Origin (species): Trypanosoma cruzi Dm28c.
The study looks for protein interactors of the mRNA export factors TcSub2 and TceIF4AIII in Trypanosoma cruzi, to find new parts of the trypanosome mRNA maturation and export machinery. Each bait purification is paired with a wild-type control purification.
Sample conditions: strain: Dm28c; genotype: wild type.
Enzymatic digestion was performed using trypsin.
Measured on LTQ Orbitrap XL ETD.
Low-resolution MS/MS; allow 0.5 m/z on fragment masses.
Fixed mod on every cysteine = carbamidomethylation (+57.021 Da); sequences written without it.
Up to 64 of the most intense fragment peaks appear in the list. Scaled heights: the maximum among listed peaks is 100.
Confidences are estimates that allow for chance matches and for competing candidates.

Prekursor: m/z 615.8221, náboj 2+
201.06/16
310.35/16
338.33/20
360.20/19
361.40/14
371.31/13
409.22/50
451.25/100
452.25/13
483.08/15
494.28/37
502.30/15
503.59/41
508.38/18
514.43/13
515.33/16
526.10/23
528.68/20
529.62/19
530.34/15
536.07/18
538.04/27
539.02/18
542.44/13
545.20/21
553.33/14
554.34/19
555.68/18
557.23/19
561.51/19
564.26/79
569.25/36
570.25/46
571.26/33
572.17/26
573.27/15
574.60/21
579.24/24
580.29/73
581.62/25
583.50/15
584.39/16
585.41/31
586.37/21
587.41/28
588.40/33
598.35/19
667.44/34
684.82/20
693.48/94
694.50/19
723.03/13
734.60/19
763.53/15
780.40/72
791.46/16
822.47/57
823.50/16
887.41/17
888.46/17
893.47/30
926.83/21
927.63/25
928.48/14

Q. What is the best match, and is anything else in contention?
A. (pyro)-QLIAEEIFER (0.99)

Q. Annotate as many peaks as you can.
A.
- y_3+ +FER, 451.25
- y_4+ +I, 564.26
- y_5+ +E, 693.48
- y_6+ +E, 822.47
- y_7+ +A, 893.47
- b_3+ +(pyro)-QLI, 338.33
- b_4+ +A, 409.22
- b_6+ +EE, 667.44
- b_7+ +I, 780.40
- b_8+ +F, 927.63
- a_3+, 310.35
- y_3+ 13C, 452.25
- y_5+ 13C, 694.50
- y_6+ 13C, 823.50
- b_8+ 13C, 928.48

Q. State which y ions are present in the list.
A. y3, y4, y5, y6 and y7.

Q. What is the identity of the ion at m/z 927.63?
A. Peak m/z 927.63 -> b_8+: the first 8 residues (QLIAEEIF), charge 1+.

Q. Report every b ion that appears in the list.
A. b3, b4, b6, b7 and b8.

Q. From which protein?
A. Dynein heavy chain (TCDM_02755, V5B585), residues 131 to 140.